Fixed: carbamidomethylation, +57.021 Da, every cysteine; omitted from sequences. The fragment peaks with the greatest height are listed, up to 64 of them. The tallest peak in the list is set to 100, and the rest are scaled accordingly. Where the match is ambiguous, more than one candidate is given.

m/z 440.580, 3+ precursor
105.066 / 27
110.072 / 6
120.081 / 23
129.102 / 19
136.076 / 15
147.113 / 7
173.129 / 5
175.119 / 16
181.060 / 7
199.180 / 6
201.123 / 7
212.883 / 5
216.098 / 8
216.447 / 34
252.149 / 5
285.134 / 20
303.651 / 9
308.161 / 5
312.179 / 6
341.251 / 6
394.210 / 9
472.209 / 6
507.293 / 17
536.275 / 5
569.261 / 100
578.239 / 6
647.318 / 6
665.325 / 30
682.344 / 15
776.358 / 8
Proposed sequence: NPLSIIIPCHR, probability 99%
Modifications: only the fixed ones; Formula: C58H98N18O15S; Theoretical neutral mass: 1318.7180 Da; Matched intensity: 48%; Protein: Methylated-DNA--protein-cysteine methyltransferase (IGS65_000505, A0AAX1K6Z8); Organism: Streptococcus mutans; Neutral mass: 1318.718 Da
Fragment annotation:
ion	m/z
y4	569.261
y4++	285.134
b5-H2O	507.293
y1	175.119
y5	682.344
b4-H2O	394.210
internal LS	201.123
H immonium	110.072
y3	472.209
y2	312.179
b3-NH3	308.161
internal LS-CO	173.129

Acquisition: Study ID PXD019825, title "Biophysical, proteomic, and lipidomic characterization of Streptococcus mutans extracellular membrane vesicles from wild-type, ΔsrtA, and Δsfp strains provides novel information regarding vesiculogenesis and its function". Biological source: Streptococcus mutans serotype C. Sample conditions: material: cytoplasmic membrane; medium: Terleckyj defined medium; genotype: srtA deletion. The peptides come from proteins digested with trypsin. Acquisition instrument: Q Exactive HF.